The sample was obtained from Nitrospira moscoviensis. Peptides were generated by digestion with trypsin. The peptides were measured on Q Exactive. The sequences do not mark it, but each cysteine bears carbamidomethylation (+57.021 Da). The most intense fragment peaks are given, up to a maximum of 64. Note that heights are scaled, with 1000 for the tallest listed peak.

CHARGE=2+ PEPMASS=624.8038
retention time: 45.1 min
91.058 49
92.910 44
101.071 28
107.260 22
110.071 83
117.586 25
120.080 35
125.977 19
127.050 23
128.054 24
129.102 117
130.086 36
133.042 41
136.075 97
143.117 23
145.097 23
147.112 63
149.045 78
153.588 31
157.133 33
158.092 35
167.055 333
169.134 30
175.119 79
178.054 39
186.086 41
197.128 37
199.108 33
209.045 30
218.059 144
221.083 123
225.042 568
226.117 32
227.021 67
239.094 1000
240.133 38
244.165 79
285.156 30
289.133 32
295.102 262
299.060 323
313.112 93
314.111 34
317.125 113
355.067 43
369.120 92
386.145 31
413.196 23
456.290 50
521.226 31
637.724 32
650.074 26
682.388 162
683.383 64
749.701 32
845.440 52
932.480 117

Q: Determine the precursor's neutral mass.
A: 1247.593 Da = 2 × (m/z − 1.00728).

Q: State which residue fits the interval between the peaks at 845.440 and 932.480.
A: The peaks are 87.040 apart, matching serine (S) with residue mass 87.032.

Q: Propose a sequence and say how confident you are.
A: CGVSYPEIAPR - 0.99

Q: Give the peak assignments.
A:
133.042  a1
136.075  immonium Y
158.092  y1-NH3
175.119  y1
218.059  b2
289.133  a3
317.125  b3
386.145  b4-H2O
456.290  y4
682.388  y6
845.440  y7
932.480  y8